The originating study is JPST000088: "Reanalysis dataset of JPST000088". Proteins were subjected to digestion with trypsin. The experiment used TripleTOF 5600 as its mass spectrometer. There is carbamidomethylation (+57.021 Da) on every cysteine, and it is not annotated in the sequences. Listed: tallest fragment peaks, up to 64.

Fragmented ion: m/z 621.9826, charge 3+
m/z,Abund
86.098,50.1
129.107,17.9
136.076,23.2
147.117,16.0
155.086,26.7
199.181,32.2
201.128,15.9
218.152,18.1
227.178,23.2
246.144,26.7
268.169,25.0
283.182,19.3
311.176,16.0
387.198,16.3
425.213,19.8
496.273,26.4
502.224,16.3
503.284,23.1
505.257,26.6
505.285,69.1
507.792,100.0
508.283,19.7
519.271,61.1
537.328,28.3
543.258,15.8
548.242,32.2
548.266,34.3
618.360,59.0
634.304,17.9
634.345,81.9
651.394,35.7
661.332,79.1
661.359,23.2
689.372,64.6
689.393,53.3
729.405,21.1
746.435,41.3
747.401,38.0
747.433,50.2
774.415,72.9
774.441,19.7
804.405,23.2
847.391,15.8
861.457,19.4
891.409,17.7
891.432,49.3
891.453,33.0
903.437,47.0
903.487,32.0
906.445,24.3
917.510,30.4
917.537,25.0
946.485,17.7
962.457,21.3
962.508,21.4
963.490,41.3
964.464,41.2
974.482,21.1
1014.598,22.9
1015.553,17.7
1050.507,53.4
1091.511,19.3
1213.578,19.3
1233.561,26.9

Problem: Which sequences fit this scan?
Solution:
1. LLGPGVNYSGCQITWAK (0.99)

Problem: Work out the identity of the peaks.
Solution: 86.098 imm. L/I; 136.076 imm. Y; 147.117 y1; 199.181 a2; 201.128 y2-NH3; 218.152 y2; 227.178 b2; 268.169 internal LGP; 311.176 internal GPGV; 387.198 y3-NH3; 505.285 y4; 618.360 y5; 634.345 b7-NH3; 651.394 b7; 729.405 y6-NH3; 746.435 y6; 906.445 y7; 963.490 y8; 1050.507 y9; 1213.578 y10